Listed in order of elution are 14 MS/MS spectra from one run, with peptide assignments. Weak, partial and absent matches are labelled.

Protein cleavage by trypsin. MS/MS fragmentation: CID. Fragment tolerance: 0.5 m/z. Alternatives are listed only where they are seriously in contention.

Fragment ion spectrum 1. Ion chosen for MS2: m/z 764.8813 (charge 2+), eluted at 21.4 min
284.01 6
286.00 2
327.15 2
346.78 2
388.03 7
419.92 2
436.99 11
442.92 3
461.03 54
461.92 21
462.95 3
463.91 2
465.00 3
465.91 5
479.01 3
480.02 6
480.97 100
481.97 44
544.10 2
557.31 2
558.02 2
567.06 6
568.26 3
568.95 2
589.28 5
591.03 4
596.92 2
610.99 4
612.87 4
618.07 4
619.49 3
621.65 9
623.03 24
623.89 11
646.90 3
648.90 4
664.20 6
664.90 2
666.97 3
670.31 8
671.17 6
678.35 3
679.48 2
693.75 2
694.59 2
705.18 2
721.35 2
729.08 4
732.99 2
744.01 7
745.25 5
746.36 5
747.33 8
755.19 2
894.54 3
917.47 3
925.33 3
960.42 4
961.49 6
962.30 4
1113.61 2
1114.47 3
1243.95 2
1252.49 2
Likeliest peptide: VADEPVAEKPTDEK picked at isotope +1
Match confidence: very high, 98%
Calculated mass: 1526.7464 Da
Assignments: y11++ = 621.65; y5+ = 589.28; y8+ = 917.47; b12+ = 1252.49; b3+ = 286.00; y10+ = 1113.61

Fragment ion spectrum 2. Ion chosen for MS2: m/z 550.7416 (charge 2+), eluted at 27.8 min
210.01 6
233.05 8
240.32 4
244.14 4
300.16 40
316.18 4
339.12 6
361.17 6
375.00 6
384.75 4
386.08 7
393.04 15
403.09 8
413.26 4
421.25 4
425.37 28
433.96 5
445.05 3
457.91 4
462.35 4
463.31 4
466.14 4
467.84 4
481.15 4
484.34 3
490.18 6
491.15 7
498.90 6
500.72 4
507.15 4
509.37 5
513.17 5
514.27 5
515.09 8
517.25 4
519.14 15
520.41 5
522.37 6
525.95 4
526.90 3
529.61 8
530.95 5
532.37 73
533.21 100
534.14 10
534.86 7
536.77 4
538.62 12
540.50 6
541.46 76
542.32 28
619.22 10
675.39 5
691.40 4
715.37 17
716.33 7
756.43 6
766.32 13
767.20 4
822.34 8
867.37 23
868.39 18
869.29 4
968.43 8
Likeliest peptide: MTTFEEGER picked at isotope +1
Match confidence: very high, 99%
Calculated mass: 1098.4652 Da
Assignments: prec-H2O++ = 541.46; y7-H2O++ = 425.37; y7+ = 867.37; y6+ = 766.32; y5+ = 619.22; y8+ = 968.43; b2+ = 233.05; y3+ = 361.17; y4+ = 490.18; y6+ 13C = 767.20; b4+ = 481.15; b3-H2O+ = 316.18

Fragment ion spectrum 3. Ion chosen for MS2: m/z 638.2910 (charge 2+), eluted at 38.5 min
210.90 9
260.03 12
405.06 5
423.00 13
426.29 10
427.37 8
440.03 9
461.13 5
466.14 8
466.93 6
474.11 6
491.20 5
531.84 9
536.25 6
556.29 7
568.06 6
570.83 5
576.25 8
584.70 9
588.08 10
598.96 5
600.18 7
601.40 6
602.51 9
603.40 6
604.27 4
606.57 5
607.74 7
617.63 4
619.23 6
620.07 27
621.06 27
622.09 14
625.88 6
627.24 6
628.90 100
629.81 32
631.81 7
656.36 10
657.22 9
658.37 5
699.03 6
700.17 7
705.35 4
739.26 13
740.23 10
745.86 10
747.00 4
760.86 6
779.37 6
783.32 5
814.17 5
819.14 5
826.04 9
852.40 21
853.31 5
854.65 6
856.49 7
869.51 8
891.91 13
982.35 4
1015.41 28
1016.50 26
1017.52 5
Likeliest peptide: MQYLYDEQGK picked at isotope +1
Match confidence: very high, 99%
Calculated mass: 1273.5649 Da
Assignments: prec-H2O++ = 628.90; y8+ = 1015.41; y7+ = 852.40; b3+ = 423.00; y6+ = 739.26; b2+ = 260.03; y5+ = 576.25; b4+ = 536.25; y7+ 13C = 853.31; y4+ = 461.13; b6+ = 814.17; b3-H2O+ = 405.06

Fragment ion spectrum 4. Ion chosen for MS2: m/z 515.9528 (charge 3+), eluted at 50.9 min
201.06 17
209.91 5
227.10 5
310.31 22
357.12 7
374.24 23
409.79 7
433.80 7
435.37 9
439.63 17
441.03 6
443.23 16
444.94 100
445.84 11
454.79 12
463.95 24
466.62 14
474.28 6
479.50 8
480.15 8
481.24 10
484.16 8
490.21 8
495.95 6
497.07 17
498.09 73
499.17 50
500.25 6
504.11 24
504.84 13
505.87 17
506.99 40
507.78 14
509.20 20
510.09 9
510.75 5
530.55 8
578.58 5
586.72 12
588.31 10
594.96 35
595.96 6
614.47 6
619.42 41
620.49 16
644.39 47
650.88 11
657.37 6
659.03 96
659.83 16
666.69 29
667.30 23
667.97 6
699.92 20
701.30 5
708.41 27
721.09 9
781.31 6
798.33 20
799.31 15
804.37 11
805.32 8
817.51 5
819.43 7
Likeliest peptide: DLQEQLAKPYLAR picked at isotope +1
Match confidence: very high, 99%
Calculated mass: 1543.8358 Da
Assignments: y11++ = 659.03; y5+ = 619.42; y10++ = 594.96; b8++ = 463.95; y6++ = 374.24; y5++ = 310.31; b7+ = 798.33; a2+ = 201.06; y5+ 13C = 620.49; y8++ = 466.62; y9++ = 530.55; b3+ = 357.12; y7++ = 409.79; b5+ = 614.47

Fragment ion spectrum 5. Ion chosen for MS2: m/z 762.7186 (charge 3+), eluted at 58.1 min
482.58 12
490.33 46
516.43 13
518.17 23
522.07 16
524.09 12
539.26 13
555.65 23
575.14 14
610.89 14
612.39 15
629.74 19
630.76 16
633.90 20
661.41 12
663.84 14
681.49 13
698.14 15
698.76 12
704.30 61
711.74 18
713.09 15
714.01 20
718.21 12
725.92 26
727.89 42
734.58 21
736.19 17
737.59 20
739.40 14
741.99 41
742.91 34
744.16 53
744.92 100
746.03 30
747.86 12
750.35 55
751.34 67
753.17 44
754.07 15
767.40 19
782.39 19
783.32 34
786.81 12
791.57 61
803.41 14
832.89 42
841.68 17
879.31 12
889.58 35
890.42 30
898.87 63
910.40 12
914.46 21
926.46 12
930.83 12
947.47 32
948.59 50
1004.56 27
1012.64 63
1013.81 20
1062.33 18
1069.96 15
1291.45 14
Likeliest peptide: LQPHGEALTFEDGSVTLVESR picked at isotope +1
Match confidence: high, 90%
Calculated mass: 2284.1335 Da
Assignments: b19++ = 1012.64; b17++ = 898.87; b15++ = 791.57; y6+ = 704.30; y4+ = 490.33; b16-H2O++ = 832.89; b14++ = 741.99; b17-H2O++ = 889.58; y9+ or b9+ = 947.47; y8+ = 890.42; b15-H2O++ = 782.39; b11++ = 612.39; y7+ = 803.41; b13++ = 698.76

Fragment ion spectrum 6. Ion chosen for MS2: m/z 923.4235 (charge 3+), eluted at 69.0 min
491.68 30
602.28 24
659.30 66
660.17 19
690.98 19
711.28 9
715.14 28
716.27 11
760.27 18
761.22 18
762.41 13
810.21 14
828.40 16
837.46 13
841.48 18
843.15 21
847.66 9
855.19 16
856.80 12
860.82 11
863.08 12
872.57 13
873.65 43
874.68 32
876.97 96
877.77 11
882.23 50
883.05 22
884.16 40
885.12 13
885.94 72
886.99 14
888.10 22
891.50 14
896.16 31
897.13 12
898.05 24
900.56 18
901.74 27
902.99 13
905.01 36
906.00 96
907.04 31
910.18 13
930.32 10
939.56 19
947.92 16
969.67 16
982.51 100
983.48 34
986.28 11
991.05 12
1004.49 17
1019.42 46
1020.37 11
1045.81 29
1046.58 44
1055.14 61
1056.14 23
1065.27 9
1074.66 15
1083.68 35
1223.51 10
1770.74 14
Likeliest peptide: IFFHDC[+57.0215]FPQGC[+57.0215]DASVLLTGPNSER picked at isotope +1
Match confidence: high, 90%
Calculated mass: 2766.2530 Da
Assignments: y6+ = 659.30; b18++ = 1055.14; y8+ = 873.65; b19++ = 1083.68; y5+ = 602.28; y7+ = 760.27; b17++ = 1004.49; b16++ = 947.92; b19-H2O++ = 1074.66; b15++ = 891.50; y9+ = 986.28; b22-H2O++ = 1223.51

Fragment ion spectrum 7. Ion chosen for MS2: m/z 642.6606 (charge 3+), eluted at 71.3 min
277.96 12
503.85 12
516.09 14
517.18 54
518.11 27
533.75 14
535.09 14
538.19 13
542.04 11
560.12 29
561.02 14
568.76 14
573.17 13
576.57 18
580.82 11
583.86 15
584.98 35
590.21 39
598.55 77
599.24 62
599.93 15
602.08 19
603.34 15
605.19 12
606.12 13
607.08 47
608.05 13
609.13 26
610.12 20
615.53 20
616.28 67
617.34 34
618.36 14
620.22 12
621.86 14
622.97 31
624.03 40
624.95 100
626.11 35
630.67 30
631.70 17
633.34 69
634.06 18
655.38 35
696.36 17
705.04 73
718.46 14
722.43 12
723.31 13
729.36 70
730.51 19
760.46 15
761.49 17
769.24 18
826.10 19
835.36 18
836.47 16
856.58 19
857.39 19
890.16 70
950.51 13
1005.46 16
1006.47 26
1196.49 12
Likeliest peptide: EREDLFENYLVELQK picked at isotope +1
Match confidence: very high, 99%
Calculated mass: 1923.9578 Da
Assignments: b9++ = 598.55; b11++ = 705.04; b14++ = 890.16; y6+ = 729.36; y5+ = 616.28; y4+ = 517.18; b10++ = 655.38; y5+ 13C = 617.34; y8+ = 1006.47; b13++ = 826.10; y6+ 13C = 730.51; b12++ = 769.24; b12-H2O++ = 760.46; y9++ = 568.76; y8++ = 503.85; b9+ = 1196.49

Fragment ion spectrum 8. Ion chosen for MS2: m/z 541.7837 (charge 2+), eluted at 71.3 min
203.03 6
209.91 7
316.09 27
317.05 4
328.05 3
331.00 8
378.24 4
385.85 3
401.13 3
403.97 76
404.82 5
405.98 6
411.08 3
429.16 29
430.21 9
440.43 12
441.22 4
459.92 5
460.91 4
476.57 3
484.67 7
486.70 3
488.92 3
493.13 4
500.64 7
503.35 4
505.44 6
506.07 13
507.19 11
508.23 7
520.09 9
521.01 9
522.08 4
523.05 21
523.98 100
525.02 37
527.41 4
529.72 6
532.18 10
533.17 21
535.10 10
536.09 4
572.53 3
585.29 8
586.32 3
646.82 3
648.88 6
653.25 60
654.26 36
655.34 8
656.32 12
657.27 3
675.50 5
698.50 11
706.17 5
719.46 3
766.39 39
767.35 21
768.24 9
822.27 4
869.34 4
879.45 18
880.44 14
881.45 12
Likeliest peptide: SDILPDFFK picked at isotope +1
Match confidence: high, 95%
Calculated mass: 1080.5492 Da
Assignments: y5+ = 653.25; y6+ = 766.39; b4+ = 429.16; b3+ = 316.09; y6+ 13C = 767.35; y7+ = 879.45; y7++ = 440.43; prec-H2O++ = 532.18; b4+ 13C = 430.21; b2+ = 203.03; y3+ = 441.22; b4-H2O+ = 411.08

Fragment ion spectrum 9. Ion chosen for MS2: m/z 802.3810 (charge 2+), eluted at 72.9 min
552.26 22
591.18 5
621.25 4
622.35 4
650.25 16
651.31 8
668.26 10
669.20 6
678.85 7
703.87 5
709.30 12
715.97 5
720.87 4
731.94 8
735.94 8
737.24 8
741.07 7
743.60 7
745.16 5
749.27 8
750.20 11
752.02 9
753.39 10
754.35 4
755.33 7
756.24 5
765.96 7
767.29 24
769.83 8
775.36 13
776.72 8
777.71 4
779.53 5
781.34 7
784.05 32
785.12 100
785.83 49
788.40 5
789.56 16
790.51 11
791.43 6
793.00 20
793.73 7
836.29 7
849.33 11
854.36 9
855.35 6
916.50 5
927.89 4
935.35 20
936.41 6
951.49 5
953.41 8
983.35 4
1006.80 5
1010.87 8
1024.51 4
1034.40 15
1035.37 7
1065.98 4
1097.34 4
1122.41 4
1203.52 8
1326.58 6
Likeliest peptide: IYDYLWVAEDGMK picked at isotope +1
Match confidence: very high, 99%
Calculated mass: 1601.7436 Da
Assignments: prec-H2O++ = 793.00; y8+ = 935.35; y6+ or b5-H2O+ = 650.25; b5+ = 668.26; b6+ = 854.36; b7+ = 953.41; y7+ = 749.27; b6-H2O+ = 836.29; y11+ = 1326.58; y8+ 13C = 936.41; b6+ 13C = 855.35; b8+ = 1024.51

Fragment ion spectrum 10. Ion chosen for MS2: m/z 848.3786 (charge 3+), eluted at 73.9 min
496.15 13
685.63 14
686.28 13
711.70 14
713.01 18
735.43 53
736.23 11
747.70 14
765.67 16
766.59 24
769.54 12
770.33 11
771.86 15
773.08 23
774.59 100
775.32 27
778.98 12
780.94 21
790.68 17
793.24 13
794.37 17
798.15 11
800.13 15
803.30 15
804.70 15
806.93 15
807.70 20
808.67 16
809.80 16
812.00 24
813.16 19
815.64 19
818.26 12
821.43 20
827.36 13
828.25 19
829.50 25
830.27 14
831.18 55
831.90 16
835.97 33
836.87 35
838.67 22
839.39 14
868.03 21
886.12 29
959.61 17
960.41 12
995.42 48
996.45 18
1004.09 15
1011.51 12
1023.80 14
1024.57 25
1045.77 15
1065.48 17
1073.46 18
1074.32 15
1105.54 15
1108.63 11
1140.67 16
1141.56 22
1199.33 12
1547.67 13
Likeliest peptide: TPHANVDPYPDYVDWFEYADK picked at isotope +1
Match confidence: very high, 99%
Calculated mass: 2541.1125 Da
Assignments: y12++ = 774.59; b7+ or b13++ = 735.43; b9+ = 995.42; b15++ = 886.12; y8+ = 1073.46; b9+ 13C = 996.45; b16++ = 959.61; y8+ 13C = 1074.32; b18++ = 1105.54; b17++ = 1023.80; b14++ = 793.24; y4+ = 496.15; y12+ = 1547.67; b12++ = 686.28; y16++ = 1011.51

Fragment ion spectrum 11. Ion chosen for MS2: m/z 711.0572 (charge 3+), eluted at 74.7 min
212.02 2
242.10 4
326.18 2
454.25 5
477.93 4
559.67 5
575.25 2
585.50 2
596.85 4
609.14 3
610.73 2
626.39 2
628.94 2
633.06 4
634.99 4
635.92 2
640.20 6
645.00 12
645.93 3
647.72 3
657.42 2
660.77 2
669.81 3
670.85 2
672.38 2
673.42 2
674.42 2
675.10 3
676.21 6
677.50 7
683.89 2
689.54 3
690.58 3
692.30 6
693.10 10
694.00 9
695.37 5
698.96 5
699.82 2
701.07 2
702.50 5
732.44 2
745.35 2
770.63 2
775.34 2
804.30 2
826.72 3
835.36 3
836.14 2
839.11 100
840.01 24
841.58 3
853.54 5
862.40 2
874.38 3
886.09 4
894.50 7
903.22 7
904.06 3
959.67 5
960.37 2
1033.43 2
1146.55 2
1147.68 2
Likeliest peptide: VLLQPDSIPALEDALATAHR picked at isotope +1
Match confidence: moderate, 80%
Runners-up: something else (very low, 20%)
Assignments: y16++ = 839.11; y18++ = 959.67; b4+ = 454.25; y12++ = 633.06; y13++ = 689.54; b3+ = 326.18

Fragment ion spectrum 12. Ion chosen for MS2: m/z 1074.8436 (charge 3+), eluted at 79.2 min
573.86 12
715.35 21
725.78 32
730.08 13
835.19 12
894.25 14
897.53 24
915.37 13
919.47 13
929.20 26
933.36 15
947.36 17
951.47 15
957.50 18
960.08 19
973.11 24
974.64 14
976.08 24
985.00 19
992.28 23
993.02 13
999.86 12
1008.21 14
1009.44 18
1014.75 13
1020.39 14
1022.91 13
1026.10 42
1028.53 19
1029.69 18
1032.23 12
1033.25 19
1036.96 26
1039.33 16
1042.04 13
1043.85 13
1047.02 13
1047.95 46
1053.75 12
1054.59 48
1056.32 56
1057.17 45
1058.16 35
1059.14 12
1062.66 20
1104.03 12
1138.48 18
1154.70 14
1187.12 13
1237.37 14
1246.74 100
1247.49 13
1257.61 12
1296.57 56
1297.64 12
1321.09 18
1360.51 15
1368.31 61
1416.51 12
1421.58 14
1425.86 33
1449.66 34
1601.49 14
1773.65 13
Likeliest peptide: GTLTDGSVFDSSYDRGDPFEFTLGNGQVIK
Match confidence: high, 90%
Calculated mass: 3221.5153 Da
Assignments: y22++ = 1246.74; y25++ = 1368.31; y23++ = 1296.57; y13+ = 1449.66; y26++ = 1425.86; y13++ = 725.78; y7+ = 715.35; y18++ = 1028.53; b21-H2O++ = 1138.48; b19++ = 1009.44; y17++ = 947.36; b15+ = 1601.49; b17+ = 1773.65

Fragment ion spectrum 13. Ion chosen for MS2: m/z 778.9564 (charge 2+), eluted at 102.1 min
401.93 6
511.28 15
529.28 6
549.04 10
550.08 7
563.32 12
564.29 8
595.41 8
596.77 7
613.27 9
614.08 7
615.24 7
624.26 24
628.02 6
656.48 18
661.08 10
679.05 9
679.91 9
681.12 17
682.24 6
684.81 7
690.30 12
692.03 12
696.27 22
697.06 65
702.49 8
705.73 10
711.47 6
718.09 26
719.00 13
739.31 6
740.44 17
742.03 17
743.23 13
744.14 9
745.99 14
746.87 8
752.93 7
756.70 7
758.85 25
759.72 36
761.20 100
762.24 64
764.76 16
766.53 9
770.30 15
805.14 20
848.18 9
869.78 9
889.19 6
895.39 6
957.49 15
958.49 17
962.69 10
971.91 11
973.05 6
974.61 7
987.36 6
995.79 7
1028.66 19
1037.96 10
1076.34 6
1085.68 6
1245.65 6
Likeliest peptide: GSLGTIAPIAIGFIVGA
Match confidence: very low, 20%
Runners-up: AELASGAVSSLLGLLR (very low, 5%); something else (moderate, 75%)
The evidence is split between these peptides.
Assignments (top candidate): b8+ = 697.06; y11+ = 1028.66; b6-H2O+ = 511.28; y10+ = 957.49; y6+ = 563.32; b6+ = 529.28

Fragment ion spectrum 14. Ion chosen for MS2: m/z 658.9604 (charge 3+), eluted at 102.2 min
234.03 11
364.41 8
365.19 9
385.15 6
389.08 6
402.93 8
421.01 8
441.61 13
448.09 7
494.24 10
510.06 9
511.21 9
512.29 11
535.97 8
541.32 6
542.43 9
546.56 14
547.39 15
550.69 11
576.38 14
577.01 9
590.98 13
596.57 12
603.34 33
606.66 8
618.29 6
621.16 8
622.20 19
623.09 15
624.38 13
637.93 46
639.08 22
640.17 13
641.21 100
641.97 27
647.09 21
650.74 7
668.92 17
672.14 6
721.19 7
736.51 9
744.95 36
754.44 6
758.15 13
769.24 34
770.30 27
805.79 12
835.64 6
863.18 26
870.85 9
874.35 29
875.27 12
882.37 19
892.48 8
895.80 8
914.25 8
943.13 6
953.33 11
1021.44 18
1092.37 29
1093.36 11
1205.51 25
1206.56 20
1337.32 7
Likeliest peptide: ADC[+57.0215]LDDLAFAIM[+15.9949]QEMSK picked at isotope +1
Match confidence: moderate, 70%
Runners-up: ADC[+57.0215]LDDLAFAIMQEM[+15.9949]SK picked at isotope +1 (very low, 30%)
Same sequence; the site is what is uncertain.
Assignments (top candidate): y6+ = 769.24; b11++ = 603.34; b8+ = 874.35; b10+ = 1092.37; b11+ = 1205.51; b11+ 13C = 1206.56; y7+ = 882.37; y5+ = 622.20; b9+ = 1021.44; b10++ = 546.56; y13++ = 758.15; b8+ 13C = 875.27; y8+ = 953.33; y9++ = 550.69; y2+ = 234.03; b10+ 13C = 1093.36; y4+ = 494.24; b15++ = 870.85; y3+ = 365.19; b16++ = 914.25; y6++ = 385.15; b6-H2O+ = 672.14